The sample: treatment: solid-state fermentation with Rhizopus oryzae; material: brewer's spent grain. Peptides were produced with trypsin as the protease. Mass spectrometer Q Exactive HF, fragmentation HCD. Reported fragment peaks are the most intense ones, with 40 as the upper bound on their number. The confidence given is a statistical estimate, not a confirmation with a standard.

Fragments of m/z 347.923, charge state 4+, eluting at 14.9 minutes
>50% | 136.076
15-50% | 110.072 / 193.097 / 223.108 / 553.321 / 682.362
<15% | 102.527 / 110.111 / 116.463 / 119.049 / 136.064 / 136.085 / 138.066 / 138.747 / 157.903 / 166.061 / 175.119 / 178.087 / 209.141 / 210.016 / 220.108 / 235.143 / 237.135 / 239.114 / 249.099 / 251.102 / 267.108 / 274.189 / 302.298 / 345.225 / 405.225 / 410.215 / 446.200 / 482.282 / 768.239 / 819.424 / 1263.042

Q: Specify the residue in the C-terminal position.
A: Arginine, written R.

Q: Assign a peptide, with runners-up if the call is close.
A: GYSYVHEAHAVR (confidence 99%)

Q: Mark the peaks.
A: immonium H at 110.072, immonium Y at 136.076, y1 at 175.119, a2 at 193.097, int VH-CO at 209.141, int YS-CO at 223.108, int VH at 237.135, int HE-CO at 239.114, int HE-H2O at 249.099, int YS at 251.102, int HE at 267.108, y2 at 274.189, y3 at 345.225, y7^2 at 410.215, y4 at 482.282, y5 at 553.321, y6 at 682.362, y7 at 819.424

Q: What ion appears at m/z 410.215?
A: The ion y7^2 accounts for m/z 410.215: the last 7 residues (HEAHAVR), charge 2+.

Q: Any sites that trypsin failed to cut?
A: No missed cleavages.

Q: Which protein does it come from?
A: C2 domain-containing protein (G6F64_002850, A0A9P6XFE5, Rhizopus oryzae), residues 148 to 159; the same sequence is also encoded elsewhere (other genes: 1).